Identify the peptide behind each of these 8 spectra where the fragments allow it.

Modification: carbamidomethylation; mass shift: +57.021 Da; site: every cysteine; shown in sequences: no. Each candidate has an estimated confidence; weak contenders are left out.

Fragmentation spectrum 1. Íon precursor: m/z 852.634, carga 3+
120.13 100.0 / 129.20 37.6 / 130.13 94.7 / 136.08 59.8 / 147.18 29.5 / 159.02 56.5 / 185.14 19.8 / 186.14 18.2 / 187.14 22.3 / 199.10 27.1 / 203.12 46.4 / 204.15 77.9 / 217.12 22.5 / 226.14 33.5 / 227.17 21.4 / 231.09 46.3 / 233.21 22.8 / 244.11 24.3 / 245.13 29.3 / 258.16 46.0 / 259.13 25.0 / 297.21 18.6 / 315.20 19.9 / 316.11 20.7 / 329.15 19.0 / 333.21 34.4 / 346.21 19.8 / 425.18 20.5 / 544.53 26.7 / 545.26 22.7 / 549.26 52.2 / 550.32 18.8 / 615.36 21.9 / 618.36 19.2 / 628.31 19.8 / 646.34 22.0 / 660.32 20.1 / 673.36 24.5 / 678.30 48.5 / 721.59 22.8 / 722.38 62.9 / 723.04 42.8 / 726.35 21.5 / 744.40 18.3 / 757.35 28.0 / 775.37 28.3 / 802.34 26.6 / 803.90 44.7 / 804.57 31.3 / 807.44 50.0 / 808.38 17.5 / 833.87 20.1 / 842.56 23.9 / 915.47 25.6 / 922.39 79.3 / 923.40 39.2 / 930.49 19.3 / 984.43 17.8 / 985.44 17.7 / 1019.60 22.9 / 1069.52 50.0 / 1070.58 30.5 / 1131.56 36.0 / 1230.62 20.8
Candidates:
1) TEDGGWEWS[Phospho]DDEFDEESEEGK (0.99)
Protein: Serine/threonine-protein kinase OSR1 (OXSR1, O95747)
Matched peaks: 120.13: immonium F, 129.20: y1-H2O, 130.13: y1-NH3, 147.18: y1, 159.02: immonium W, 187.14: y2-NH3, 203.12: a2, 204.15: y2, 231.09: b2, 315.20: y3-H2O, 333.21: y3, 346.21: b3, 549.26: y5, 550.32: y5 13C, 628.31: b6-H2O, 646.34: b6, 660.32: y6-H2O, 678.30: y6, 744.40: b12 2+, 757.35: b7-H2O, 775.37: b7, 807.44: y7, 808.38: y7 13C, 842.56: y14-H3PO4 2+, 922.39: y8, 923.40: y8 13C, 1069.52: y9, 1070.58: y9 13C

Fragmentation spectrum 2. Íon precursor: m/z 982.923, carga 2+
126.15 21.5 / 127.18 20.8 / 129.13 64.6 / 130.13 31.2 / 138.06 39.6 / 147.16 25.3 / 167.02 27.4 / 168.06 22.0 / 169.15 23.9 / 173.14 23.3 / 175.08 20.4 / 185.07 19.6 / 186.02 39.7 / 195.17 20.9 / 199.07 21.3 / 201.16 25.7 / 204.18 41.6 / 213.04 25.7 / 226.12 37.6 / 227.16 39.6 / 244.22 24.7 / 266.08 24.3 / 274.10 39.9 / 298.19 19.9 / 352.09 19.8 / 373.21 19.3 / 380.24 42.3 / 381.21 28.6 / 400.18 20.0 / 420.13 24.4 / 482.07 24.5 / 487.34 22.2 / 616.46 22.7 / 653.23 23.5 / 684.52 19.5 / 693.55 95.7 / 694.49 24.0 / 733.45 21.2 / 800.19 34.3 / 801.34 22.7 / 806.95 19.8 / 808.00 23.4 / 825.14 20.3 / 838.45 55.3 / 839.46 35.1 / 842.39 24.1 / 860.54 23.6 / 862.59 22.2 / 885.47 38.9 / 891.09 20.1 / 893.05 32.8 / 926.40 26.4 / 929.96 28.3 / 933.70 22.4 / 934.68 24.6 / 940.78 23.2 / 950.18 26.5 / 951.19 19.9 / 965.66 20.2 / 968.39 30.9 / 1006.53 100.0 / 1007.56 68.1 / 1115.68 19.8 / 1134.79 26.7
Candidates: not identified

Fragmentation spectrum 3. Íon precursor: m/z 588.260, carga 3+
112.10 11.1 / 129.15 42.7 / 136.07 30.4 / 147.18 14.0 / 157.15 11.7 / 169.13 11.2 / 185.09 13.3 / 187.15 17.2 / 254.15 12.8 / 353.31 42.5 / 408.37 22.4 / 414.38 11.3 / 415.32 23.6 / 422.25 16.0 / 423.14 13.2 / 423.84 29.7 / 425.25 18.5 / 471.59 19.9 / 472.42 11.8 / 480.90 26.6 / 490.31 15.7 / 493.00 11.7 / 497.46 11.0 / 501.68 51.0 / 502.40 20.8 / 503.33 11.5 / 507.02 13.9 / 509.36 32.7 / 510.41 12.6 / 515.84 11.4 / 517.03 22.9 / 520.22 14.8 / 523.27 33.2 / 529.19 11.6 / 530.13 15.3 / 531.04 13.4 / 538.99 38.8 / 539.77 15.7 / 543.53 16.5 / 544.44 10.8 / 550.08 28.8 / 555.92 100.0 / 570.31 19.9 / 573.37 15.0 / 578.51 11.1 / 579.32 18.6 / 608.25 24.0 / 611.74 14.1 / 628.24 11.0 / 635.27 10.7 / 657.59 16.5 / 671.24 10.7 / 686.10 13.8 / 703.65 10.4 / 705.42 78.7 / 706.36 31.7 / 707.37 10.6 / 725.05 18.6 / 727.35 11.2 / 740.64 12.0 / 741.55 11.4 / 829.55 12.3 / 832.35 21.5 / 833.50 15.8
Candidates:
1) SPS[Phospho]VS[Phospho]PSKQPVSTSSK (0.65)
2) S[Phospho]PSVS[Phospho]PSKQPVSTSSK (0.30)
The site of the modification is ambiguous.
Protein: Syndetin (VPS50, Q96JG6)
Matched peaks (top candidate): 129.15: y1-H2O, 147.18: y1, 157.15: a2, 185.09: b2, 254.15: b3-H3PO4, 353.31: b4-H3PO4 or y7 2+, 422.25: y4, 480.90: b9-H3PO4 2+, 509.36: y5, 510.41: y5 13C, 520.22: b5-H3PO4, 555.92: precursor-H3PO4 3+, 573.37: y11 2+, 578.51: b10 2+, 608.25: y6, 671.24: b12 2+, 705.42: y7, 832.35: b8-H3PO4

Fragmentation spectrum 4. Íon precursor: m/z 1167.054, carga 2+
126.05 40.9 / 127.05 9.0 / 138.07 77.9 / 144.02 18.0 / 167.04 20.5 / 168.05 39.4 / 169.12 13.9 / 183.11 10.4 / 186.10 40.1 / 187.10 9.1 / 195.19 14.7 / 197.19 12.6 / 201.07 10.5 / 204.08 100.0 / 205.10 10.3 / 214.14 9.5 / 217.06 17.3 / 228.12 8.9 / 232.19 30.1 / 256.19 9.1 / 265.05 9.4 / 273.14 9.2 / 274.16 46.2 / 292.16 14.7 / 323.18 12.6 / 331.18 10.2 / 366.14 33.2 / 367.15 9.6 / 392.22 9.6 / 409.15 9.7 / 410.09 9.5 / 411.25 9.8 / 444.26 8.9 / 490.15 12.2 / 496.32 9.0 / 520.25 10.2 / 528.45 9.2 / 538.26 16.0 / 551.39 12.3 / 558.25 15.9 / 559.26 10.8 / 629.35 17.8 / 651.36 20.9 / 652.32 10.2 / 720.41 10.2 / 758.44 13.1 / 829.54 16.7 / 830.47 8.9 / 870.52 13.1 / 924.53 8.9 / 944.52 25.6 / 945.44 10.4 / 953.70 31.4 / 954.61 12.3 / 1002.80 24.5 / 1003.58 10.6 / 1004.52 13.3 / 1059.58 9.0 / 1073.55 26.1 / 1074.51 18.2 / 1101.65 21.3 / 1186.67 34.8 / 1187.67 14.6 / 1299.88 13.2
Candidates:
1) SEIPS[Phospho]PQSQLLEDAEANLVGR (0.80)
2) S[Phospho]EIPSPQSQLLEDAEANLVGR (0.10)
The site of the modification is ambiguous.
Protein: Neurabin-1 (PPP1R9A, Q9ULJ8)
Matched peaks (top candidate): 214.14: y2-H2O, 217.06: b2, 232.19: y2, 331.18: y3, 409.15: b4-H2O, 444.26: y4, 496.32: b5-H3PO4, 558.25: y5, 629.35: y6, 758.44: y7, 829.54: y8, 830.47: y8 13C, 870.52: y16 2+, 944.52: y9, 945.44: y9 13C, 953.70: y18-H3PO4 2+, 1073.55: y10, 1074.51: y10 13C, 1186.67: y11, 1187.67: y11 13C

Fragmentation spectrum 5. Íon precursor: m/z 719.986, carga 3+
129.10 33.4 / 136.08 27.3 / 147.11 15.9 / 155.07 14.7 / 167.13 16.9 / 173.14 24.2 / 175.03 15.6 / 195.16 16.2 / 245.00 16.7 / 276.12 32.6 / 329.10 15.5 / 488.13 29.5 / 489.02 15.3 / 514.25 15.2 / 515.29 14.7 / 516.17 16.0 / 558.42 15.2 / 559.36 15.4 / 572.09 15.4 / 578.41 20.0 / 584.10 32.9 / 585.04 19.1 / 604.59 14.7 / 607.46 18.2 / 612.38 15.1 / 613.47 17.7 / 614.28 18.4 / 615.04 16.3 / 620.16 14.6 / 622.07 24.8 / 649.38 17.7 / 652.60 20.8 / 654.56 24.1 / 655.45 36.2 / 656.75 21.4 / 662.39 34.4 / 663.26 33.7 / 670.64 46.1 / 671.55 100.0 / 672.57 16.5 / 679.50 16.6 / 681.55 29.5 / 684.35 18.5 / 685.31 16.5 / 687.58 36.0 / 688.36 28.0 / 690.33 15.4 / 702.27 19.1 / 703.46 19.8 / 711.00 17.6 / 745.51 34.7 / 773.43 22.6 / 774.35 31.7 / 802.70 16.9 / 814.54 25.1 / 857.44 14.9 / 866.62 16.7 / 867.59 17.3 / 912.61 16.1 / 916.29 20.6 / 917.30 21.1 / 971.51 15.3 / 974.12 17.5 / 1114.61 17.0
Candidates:
1) LSQSVYHGASSEGSLS[Phospho]PDTR (0.75)
2) LSQSVYHGASSEGS[Phospho]LSPDTR (0.20)
The site of the modification is ambiguous.
Protein: Actin-binding protein WASF3 (WASF3, Q9UPY6)
Matched peaks (top candidate): 136.08: immonium Y, 173.14: a2, 175.03: y1, 276.12: y2, 329.10: b3, 488.13: y4, 559.36: b11 2+ or y11-H3PO4 2+, 652.60: b13 2+, 655.45: y5, 687.58: precursor-H3PO4 3+, 773.43: y15-H3PO4 2+, 866.62: y17-H3PO4 2+, 974.12: y19-H3PO4 2+

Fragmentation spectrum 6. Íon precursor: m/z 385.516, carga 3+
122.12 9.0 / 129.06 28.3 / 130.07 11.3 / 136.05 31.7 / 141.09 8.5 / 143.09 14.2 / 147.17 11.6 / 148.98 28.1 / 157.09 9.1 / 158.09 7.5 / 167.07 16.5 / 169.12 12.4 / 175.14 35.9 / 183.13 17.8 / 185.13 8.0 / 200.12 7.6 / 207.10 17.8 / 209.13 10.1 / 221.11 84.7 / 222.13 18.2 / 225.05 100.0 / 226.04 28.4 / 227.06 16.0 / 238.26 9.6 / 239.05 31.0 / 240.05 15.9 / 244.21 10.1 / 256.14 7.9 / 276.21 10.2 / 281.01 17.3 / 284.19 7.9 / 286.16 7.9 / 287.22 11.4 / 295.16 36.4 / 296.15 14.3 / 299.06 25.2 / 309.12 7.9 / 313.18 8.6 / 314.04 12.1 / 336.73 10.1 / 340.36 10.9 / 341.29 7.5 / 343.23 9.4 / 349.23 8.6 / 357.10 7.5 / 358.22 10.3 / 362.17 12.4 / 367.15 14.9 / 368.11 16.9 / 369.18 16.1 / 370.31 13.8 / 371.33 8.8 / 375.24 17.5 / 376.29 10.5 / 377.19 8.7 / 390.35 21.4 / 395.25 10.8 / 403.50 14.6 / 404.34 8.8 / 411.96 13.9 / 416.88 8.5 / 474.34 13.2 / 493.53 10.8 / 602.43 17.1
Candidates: unknown

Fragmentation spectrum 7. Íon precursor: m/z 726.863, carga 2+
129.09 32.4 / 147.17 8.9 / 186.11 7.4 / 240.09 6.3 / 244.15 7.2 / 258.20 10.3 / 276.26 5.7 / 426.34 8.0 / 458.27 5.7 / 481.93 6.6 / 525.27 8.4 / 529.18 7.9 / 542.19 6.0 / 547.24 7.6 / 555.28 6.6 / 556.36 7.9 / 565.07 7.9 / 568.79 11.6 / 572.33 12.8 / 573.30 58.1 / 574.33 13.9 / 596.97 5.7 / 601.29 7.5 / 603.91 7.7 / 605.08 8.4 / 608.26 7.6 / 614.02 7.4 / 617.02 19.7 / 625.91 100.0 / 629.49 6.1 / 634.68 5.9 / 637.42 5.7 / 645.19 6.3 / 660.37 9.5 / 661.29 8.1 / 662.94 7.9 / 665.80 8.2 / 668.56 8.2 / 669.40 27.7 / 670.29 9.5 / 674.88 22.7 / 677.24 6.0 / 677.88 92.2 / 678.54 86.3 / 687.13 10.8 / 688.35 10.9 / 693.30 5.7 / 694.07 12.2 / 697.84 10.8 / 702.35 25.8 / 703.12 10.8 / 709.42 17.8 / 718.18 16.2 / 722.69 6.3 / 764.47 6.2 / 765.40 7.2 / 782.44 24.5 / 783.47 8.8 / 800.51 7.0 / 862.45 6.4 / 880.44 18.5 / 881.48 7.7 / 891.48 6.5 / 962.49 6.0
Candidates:
1) RS[Phospho]SIIKDPSNQK (0.55)
2) RSS[Phospho]IIKDPSNQK (0.45)
The site of the modification is ambiguous.
Protein: Inactive phospholipase C-like protein 1 (PLCL1, Q15111)
Matched peaks (top candidate): 129.09: a1, 147.17: y1, 258.20: y2-NH3, 426.34: b4-H3PO4, 458.27: y4-H2O, 555.28: y5-H2O, 573.30: y5, 574.33: y5 13C, 605.08: b11-H3PO4 2+, 637.42: b5, 677.88: precursor-H3PO4 2+, 688.35: y6, 718.18: precursor-H2O 2+, 765.40: b6, 782.44: b7-H3PO4, 783.47: b7-H3PO4 13C, 862.45: b7-H2O, 880.44: b7, 881.48: b7 13C

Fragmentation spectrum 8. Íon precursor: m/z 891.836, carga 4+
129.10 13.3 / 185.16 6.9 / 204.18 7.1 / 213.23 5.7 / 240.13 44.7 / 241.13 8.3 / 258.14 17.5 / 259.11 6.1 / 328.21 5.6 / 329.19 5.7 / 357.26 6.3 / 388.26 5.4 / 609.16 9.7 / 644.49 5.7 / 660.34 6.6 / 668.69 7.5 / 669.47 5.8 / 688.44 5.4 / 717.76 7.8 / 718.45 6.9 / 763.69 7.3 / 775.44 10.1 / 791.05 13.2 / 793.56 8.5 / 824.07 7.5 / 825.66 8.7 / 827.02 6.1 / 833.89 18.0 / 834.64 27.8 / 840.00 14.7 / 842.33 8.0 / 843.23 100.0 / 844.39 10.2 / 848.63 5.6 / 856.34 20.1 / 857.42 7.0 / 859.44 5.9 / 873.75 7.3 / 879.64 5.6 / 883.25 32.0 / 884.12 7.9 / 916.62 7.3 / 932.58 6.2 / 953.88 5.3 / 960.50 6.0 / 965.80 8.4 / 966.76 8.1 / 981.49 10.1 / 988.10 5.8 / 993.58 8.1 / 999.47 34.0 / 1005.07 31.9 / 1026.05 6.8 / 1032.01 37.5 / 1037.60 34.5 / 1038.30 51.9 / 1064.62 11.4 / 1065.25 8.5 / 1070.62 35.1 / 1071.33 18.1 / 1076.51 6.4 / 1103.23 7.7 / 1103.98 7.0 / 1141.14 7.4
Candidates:
1) GSIVDT[Phospho]EEEKEEEESDEDFAHHS[Phospho]DNEQNR (0.55)
2) GSIVDTEEEKEEEES[Phospho]DEDFAHHS[Phospho]DNEQNR (0.40)
The site of the modification is ambiguous.
Protein: WASH complex subunit 2A (WASHC2A, Q641Q2)
Matched peaks (top candidate): 240.13: b3-H2O, 258.14: b3, 357.26: b4, 388.26: y6 2+, 609.16: y9 2+, 644.49: y10 2+, 660.34: y5, 668.69: y11-H3PO4 2+, 717.76: y11 2+, 775.44: y6 or y12 2+, 791.05: y13-H3PO4 2+, 833.89: b14-H2O 2+, 840.00: y13 2+, 843.23: b14 2+, 848.63: y14-H3PO4 2+, 981.49: y8-H3PO4, 999.47: b17-H2O 2+ or y24-H3PO4 3+, 1005.07: y16 2+, 1032.01: y24 3+, 1037.60: y25-H3PO4 3+

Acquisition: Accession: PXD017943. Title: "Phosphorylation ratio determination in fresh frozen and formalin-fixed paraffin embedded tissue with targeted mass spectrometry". Taxonomy: Homo sapiens. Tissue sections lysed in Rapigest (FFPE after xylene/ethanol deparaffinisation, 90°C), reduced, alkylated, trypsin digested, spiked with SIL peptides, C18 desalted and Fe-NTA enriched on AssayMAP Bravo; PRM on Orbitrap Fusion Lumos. Source instrument: Orbitrap Fusion Lumos. The fragment scans are low resolution (about ±0.5 m/z).